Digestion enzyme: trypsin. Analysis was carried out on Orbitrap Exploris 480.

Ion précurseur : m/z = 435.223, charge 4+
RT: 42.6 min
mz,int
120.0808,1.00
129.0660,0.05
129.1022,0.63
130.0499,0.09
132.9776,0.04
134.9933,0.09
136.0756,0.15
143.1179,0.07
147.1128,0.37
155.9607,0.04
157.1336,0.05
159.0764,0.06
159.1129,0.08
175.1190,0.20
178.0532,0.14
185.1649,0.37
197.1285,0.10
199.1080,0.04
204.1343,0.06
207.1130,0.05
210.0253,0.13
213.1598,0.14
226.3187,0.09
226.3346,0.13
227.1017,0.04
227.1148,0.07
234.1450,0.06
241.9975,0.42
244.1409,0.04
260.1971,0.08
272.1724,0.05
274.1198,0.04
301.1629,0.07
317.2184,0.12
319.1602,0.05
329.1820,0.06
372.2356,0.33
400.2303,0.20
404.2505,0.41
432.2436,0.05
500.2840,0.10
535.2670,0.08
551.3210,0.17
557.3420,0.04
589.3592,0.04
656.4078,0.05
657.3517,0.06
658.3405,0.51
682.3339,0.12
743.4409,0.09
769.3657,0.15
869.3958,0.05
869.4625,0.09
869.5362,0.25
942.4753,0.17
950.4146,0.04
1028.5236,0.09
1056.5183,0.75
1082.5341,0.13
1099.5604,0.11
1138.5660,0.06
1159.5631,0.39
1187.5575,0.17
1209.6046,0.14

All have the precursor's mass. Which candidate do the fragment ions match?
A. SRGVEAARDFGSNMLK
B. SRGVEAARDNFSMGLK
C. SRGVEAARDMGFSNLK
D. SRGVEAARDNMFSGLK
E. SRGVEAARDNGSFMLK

Result: D, SRGVEAARDNMFSGLK. How many b and y ions does each candidate match? 8 for A, 11 for B, 8 for C, 14 for D and 9 for E.

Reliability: 0.99
Peak assignments:
- imm F, 120.0808
- y1-H2O+, 129.1022
- y1+, 147.1128
- y3++, 159.1129
- b2-NH3+, 227.1148
- b2+, 244.1409
- y2+, 260.1971
- b3+, 301.1629
- y3+, 317.2184
- a4+, 372.2356
- b4+, 400.2303
- y4+, 404.2505
- y5+, 551.3210
- b9+, 942.4753
- a10+, 1028.5236
- b10+, 1056.5183
- y10+, 1138.5660
- a11+, 1159.5631
- b11+, 1187.5575
- y11+, 1209.6046